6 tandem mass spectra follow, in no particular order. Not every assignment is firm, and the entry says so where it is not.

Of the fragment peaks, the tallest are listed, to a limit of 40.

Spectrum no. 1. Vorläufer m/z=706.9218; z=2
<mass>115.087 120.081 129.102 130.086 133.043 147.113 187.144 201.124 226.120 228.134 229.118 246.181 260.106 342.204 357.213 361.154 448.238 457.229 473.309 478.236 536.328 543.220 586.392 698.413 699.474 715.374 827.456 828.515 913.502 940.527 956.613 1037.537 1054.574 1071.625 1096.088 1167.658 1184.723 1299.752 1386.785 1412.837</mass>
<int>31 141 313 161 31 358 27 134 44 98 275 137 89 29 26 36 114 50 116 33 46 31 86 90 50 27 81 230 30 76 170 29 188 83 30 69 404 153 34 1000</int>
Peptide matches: unknown

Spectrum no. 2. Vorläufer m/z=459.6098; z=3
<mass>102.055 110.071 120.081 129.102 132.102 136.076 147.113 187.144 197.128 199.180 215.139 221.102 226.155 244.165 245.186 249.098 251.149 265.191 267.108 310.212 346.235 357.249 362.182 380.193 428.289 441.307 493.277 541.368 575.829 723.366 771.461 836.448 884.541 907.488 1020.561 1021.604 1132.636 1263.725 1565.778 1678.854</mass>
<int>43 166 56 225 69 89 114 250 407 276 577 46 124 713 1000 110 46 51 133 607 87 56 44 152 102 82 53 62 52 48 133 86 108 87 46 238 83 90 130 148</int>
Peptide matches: no peptide assigned

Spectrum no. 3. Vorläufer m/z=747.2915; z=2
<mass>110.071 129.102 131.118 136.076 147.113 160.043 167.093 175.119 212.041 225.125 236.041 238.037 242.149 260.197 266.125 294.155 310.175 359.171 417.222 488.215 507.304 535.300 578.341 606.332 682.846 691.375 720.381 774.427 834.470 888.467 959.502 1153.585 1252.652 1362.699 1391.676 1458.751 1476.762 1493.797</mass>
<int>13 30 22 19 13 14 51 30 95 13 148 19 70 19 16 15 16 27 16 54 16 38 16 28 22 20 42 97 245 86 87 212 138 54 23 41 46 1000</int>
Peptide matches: no reliable match

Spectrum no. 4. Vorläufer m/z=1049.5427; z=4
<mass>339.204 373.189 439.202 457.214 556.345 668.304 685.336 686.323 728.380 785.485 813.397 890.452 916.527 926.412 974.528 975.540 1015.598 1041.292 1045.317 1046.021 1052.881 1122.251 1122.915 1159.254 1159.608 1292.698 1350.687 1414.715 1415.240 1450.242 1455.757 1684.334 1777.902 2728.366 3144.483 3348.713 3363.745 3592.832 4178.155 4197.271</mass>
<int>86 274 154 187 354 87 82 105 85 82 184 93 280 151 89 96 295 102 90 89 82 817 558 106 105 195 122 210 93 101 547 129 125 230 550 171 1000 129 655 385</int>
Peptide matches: {"QMLTQTQPIQQAVFTGHINQFTNIYNYVMTKPNVVK": 0.90}
Precursor error: +0.5 ppm
Share of listed intensity explained: 42%
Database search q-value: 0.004
Protein match: Uncharacterized protein (NEMVEDRAFT_v1g135950, A7SWX7)
Residues: 628-663
Taxon: Nematostella vectensis
Fragment annotation: {"556.345": "y5", "785.485": "y7", "916.527": "y8", "1015.598": "y9", "339.204": "y9 3+", "1292.698": "y11", "1455.757": "y12", "728.380": "y12 2+", "2728.366": "y23", "1122.251": "y29 3+", "373.189": "b3", "457.214": "b4-NH3", "685.336": "b6-H2O", "686.323": "b6-NH3", "813.397": "b7-H2O", "1350.687": "b12-H2O"}

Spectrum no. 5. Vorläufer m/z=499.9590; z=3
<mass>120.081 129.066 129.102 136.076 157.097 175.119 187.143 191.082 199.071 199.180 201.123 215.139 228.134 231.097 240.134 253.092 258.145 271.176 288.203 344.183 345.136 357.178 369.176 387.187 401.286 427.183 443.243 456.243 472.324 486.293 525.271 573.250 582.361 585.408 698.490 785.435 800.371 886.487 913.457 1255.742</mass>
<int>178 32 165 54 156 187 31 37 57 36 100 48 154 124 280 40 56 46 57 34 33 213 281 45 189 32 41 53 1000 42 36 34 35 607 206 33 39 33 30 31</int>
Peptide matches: {"QAILRSHYQLLR": 0.65}
Fragment annotation: {"175.119": "y1", "288.203": "y2", "401.286": "y3", "582.361": "b5", "271.176": "y2-NH3", "136.076": "Y immonium"}

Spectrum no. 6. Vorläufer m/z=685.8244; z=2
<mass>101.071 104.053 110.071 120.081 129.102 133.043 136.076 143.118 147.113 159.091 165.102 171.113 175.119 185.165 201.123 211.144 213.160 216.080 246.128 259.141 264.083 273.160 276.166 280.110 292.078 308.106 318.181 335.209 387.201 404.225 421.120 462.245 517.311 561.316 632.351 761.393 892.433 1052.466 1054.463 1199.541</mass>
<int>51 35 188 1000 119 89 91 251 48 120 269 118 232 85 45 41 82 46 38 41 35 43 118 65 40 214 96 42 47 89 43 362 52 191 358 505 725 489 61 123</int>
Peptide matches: no reliable match

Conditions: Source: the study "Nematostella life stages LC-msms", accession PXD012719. Taxonomy: Nematostella vectensis. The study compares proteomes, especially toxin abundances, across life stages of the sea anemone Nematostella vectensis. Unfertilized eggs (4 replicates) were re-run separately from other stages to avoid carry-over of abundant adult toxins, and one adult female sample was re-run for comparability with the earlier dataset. Digest: trypsin. Recorded on Q Exactive. Peaks come from MaxQuant's processed lists, in which most multiply charged fragments are given as 1+.